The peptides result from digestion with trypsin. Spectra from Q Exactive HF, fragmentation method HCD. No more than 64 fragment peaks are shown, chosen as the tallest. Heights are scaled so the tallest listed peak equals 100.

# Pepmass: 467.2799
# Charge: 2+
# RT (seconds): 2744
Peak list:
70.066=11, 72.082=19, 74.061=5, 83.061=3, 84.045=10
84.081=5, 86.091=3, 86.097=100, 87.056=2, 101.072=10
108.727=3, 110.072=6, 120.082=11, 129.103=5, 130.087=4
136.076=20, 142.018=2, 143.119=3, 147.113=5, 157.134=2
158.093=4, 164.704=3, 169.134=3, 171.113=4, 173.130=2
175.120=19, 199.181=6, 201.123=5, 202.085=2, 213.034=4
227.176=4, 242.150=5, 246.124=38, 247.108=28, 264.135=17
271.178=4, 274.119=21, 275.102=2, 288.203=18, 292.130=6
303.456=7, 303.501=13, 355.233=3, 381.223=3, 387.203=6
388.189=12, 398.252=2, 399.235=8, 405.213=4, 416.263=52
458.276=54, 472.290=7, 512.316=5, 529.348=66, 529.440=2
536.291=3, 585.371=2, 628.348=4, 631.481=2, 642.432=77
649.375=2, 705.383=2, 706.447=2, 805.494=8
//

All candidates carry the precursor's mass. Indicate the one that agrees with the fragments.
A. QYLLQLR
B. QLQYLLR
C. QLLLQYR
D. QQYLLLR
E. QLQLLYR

Choose A, QYLLQLR.

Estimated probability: 99%
Fragment matches:
imm. L/I 86.097
y5 642.432
y4 529.348
precursor-H2O^2 458.276
y3 416.263
b2-H2O 274.119
imm. Y 136.076
y1 175.120
y2 288.203
a2 264.135
b3-NH3 388.189
a1 101.072
imm. Q-NH3 84.045
y3-NH3 399.235
y6 805.494
int(LL-CO) 199.181
b3-H2O 387.203
b2 292.130
y4-NH3 512.316
int(LQ) 242.150
int(LL) 227.176
y2-NH3 271.178
y1-NH3 158.093
b3 405.213
b5-H2O 628.348
int(LLQ) 355.233
b2-NH3 275.102
y3-H2O 398.252